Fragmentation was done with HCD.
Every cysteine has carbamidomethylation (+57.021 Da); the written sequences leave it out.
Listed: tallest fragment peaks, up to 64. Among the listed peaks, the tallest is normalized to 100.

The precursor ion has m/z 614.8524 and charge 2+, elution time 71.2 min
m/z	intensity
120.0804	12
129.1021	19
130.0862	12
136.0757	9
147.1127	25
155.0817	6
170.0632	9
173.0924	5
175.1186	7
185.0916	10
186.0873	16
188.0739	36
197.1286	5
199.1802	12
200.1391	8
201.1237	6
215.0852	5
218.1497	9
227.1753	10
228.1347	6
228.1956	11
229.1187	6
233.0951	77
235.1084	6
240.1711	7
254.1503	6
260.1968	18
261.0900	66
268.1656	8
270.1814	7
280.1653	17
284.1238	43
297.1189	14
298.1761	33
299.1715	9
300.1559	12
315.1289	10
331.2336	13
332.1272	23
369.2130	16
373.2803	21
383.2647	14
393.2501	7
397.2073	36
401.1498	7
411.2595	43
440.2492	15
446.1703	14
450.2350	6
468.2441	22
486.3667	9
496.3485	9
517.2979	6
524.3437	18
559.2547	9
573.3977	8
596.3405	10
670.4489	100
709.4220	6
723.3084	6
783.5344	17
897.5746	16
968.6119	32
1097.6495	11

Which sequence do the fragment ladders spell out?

The uncharged mass of the precursor at m/z 614.8524 (2+) is 1227.690 Da.

y ladder, starting at 19.018 for water plus a proton, read from the C-terminus:
y1 147.1127: +128.0949 = K
y2 260.1968: +113.0841 = L/I
y3 373.2803: +113.0835 = L/I
y4 486.3667: +113.0864 = L/I
y5 573.3977: +87.0310 = S
y6 670.4489: +97.0512 = P
y7 783.5344: +113.0855 = L/I
y8 897.5746: +114.0402 = N
y9 968.6119: +71.0373 = A
y10 1097.6495: +129.0376 = E
Step from the last y ion to MH+: 131.05 = M

From a start of one proton (1.007), the b ions read from the N-terminal end:
b2 261.0900: +260.0827 = a gap that could be E + M
b3 332.1272: +71.0372 = A
b4 446.1703: +114.0431 = N
b5 559.2547: +113.0844 = L/I

The peptide MEANLPSILLK is the match, with a theoretical mass of 1227.690 Da. Caveat: nothing in these steps tells L from I.

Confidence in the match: 99%
Fragment ions: 147.1127 (y1); 260.1968 (y2); 373.2803 (y3); 486.3667 (y4); 573.3977 (y5); 670.4489 (y6); 783.5344 (y7); 897.5746 (y8); 968.6119 (y9); 1097.6495 (y10); 261.0900 (b2); 332.1272 (b3); 446.1703 (b4); 559.2547 (b5); 129.1021 (y1-H2O); 130.0862 (y1-NH3); 383.2647 (y7-H2O²⁺); 233.0951 (a2); 185.0916 (internal PS); 186.0873 (internal AN); 199.1802 (internal IL-CO); 200.1391 (internal NL-CO); 201.1237 (internal SI); 227.1753 (internal IL); 228.1347 (internal NL); 280.1653 (internal LPS-H2O); 297.1189 (internal EAN-H2O); 298.1761 (internal LPS); 299.1715 (internal ANL); 315.1289 (internal EAN); 411.2595 (internal LPSI); 524.3437 (internal PSILL)